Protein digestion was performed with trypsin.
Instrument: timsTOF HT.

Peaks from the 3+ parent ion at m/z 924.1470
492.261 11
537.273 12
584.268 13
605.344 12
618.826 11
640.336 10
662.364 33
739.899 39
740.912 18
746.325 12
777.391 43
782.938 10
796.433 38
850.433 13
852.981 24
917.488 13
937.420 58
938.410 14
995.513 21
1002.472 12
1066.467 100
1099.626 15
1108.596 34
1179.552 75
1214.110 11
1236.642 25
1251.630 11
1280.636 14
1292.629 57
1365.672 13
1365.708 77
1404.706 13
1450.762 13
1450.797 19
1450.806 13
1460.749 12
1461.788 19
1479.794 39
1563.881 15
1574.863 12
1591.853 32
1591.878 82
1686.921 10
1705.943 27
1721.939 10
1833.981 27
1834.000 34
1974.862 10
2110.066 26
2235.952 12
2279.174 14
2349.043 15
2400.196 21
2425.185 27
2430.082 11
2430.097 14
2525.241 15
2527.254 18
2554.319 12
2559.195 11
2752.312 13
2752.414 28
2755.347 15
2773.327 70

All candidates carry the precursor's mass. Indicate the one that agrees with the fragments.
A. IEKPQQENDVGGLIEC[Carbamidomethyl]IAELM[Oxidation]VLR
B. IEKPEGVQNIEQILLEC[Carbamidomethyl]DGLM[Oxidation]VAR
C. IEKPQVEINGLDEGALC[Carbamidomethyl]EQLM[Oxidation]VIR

Select B (IEKPEGVQNIEQILLEC[Carbamidomethyl]DGLM[Oxidation]VAR). Match counts for b and y ions: 1 for A, 20 for B and 2 for C.

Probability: 0.98
Assigned peaks: 492.261 (y4+), 605.344 (y5+), 662.364 (y6+), 777.391 (y7+), 937.420 (y8+), 1066.467 (y9+), 1179.552 (y10+), 1292.629 (y11+), 2400.196 (y21+), 995.513 (b9+), 1108.596 (b10+), 1365.708 (b12+), 739.899 (b13++), 1591.878 (b14+), 796.433 (b14++), 852.981 (b15++), 1834.000 (b16+), 917.488 (b16++), 2279.174 (b20+), 2525.241 (b22+), 1002.472 (y9-CH4SO+), 1460.749 (b13-H2O+), 1574.863 (b14-NH3+), 1686.921 (b15-H2O+), 1563.881 (a14+)